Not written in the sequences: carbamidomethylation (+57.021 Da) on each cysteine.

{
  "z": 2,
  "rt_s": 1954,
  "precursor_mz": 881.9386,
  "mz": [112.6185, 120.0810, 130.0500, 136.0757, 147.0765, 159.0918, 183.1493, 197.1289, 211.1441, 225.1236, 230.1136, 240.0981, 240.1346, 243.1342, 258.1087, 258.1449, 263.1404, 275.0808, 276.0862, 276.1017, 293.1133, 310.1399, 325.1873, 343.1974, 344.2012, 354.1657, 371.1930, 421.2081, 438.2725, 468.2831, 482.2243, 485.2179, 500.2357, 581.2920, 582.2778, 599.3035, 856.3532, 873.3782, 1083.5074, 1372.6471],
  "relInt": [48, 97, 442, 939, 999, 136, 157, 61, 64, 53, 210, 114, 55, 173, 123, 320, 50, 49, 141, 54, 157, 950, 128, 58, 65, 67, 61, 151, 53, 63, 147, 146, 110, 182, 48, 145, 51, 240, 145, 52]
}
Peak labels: {"147.0765": "y1 +Q", "310.1399": "y2 +Y", "243.1342": "b2 +EL", "500.2357": "b4 +EQ", "599.3035": "b5 +V", "873.3782": "b7 +CN", "1083.5074": "b9 +PI", "130.0500": "y1-17", "293.1133": "y2-17", "225.1236": "b2-18", "354.1657": "b3-18", "482.2243": "b4-18", "581.2920": "b5-18", "582.2778": "b5-17", "856.3532": "b7-17", "183.1493": "internal PI-28", "211.1441": "internal PI", "230.1136": "internal EQ-28", "240.0981": "internal EQ-18", "240.1346": "internal ISG-18", "258.1087": "internal EQ", "258.1449": "internal ISG", "275.0808": "internal CN", "325.1873": "internal NPI", "371.1930": "internal LEQ", "421.2081": "internal SGLY", "438.2725": "internal NPII", "468.2831": "internal PIISG", "485.2179": "internal CNPI", "136.0757": "immonium Y"}
Interpretation: ELEQVCNPIISGLYQ
Match confidence: 99%
Alternatives: nothing close
PTMs: only the fixed ones
Calculated mass: 1761.8607 Da
Mass error: +1.1 ppm
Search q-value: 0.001
Neutral mass: 1761.863 Da

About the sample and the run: The material is from Homo sapiens. The study asks whether elexacaftor/tezacaftor/ivacaftor (ETI) modulator therapy shifts the cystic fibrosis sputum proteome toward health. Sputum from people with cystic fibrosis was sampled before and after starting ETI and compared with sputum from healthy volunteers and with repeat samples from patients not eligible for ETI, using label-free proteomics. Sample details: material: sputum. The sample was digested using trypsin. Tandem mass spectra were obtained on Q Exactive HF.